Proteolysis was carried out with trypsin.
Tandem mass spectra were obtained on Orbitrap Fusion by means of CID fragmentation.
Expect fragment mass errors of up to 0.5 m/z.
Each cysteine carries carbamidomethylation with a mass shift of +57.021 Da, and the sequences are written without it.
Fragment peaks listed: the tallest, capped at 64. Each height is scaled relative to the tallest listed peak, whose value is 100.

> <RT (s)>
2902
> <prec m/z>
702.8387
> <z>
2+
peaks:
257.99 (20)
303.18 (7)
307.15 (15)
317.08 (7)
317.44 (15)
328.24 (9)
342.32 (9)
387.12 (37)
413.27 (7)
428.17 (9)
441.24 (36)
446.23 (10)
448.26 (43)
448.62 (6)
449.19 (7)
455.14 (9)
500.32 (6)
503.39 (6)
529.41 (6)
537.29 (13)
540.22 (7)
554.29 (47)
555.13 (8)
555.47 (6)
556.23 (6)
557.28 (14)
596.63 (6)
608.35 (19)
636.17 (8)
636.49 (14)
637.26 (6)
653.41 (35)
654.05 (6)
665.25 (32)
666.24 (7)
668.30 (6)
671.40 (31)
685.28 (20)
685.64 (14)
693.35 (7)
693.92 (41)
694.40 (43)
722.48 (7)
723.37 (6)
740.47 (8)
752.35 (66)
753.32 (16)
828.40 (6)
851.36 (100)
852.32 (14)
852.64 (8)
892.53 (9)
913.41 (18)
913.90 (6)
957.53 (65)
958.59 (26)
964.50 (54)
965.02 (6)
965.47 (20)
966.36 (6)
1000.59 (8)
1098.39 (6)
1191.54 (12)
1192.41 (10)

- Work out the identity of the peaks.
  {"307.15": "y2", "608.35": "y5", "665.25": "y6", "752.35": "y7", "851.36": "y8", "964.50": "y9", "1191.54": "y11", "328.24": "b3", "441.24": "b4", "554.29": "b5", "653.41": "b6", "740.47": "b7", "537.29": "b5-17", "722.48": "b7-18", "413.27": "a4", "693.92": "prec-18^2", "555.13": "b5+i", "666.24": "y6+i", "753.32": "y7+i", "852.32": "y8+i", "1192.41": "y11+i"}

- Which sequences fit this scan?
  VNNLIVSGGEDCK (almost certain, 99%)

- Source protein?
  Intraflagellar transport protein 80 homolog (AB1Y20_016665, A0AB34IDM8), residues 196 to 208.